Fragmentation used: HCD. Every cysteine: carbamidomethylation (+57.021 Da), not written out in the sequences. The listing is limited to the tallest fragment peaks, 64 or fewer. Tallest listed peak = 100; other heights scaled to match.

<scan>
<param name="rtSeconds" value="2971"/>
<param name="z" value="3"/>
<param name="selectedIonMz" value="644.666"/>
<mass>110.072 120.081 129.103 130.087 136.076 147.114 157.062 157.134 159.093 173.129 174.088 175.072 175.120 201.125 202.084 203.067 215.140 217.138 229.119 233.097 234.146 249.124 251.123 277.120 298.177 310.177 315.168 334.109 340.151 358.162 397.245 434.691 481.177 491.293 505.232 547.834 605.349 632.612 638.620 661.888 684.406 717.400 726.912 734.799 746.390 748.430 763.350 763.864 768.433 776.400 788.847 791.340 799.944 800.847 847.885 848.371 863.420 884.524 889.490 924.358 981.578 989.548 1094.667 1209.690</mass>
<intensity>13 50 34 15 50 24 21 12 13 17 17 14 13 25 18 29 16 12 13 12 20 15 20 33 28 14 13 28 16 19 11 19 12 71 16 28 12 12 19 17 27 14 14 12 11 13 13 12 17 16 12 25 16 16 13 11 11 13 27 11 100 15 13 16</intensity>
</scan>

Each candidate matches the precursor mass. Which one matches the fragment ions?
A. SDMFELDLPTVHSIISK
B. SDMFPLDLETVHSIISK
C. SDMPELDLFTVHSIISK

(A)

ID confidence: 99%
Assigned peaks:
m/z 981.578: y9
m/z 491.293: y9^2
m/z 120.081: Imm-F
m/z 129.103: y1-H2O
m/z 277.120: internal FE
m/z 203.067: b2
m/z 547.834: y10^2
m/z 334.109: b3
m/z 298.177: internal PTV
m/z 684.406: y6
m/z 201.125: internal TV
m/z 147.114: y1
m/z 234.146: y2
m/z 358.162: internal ELD
m/z 173.129: internal TV-CO
m/z 661.888: y12^2
m/z 340.151: internal ELD-H2O
m/z 505.232: internal FELD
m/z 1209.690: y11
m/z 799.944: y14^2
m/z 249.124: internal FE-CO
m/z 130.087: y1-NH3
m/z 175.072: a2
m/z 717.400: y13-H2O^2
m/z 1094.667: y10
m/z 884.524: y8
m/z 110.072: Imm-H
m/z 229.119: internal LD
m/z 481.177: b4
m/z 605.349: y11^2